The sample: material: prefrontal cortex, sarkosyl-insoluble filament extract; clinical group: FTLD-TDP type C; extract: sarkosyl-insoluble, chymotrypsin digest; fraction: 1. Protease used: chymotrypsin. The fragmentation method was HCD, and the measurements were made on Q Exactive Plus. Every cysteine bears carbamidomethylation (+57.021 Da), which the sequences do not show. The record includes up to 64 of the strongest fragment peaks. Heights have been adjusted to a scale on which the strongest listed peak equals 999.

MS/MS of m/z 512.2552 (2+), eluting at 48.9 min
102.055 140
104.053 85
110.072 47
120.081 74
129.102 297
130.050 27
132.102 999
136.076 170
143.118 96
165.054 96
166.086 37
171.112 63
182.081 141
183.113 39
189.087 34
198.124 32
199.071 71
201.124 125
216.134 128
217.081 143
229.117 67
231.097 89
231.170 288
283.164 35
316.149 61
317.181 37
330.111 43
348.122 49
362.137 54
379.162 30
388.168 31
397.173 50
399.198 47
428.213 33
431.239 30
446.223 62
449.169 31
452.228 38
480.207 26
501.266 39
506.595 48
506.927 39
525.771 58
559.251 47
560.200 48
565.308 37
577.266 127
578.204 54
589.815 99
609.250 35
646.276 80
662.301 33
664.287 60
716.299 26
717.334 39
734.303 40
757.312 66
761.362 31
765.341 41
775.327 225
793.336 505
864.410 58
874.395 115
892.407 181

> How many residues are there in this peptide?
9 residues long.

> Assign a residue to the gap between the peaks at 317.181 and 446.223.
The observed gap, 129.042, agrees with the residue mass of glutamate (E), 129.043.

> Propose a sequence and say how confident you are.
SKTEMSEVL (prob. 0.99)

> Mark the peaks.
- y1, 132.102
- y2, 231.170
- b2, 216.134
- b3, 317.181
- b4, 446.223
- b5, 577.266
- b7, 793.336
- b7^2+, 397.173
- b8, 892.407
- b2-H2O, 198.124
- b4-H2O, 428.213
- b5-H2O, 559.251
- b7-H2O, 775.327
- b7-H2O^2+, 388.168
- b8-H2O, 874.395
- a7, 765.341
- a8, 864.410
- SE-CO internal, 189.087
- SE-H2O internal, 199.071
- EV-CO internal, 201.124
- SE internal, 217.081
- EV internal, 229.117
- TE internal, 231.097
- SEV internal, 316.149
- EMS-H2O internal, 330.111
- EMS internal, 348.122
- TEM internal, 362.137
- TEMS internal, 449.169
- imm E, 102.055
- imm M, 104.053

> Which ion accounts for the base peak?
That's y1 at m/z 132.102, in other words the last residue (L), charge 1+.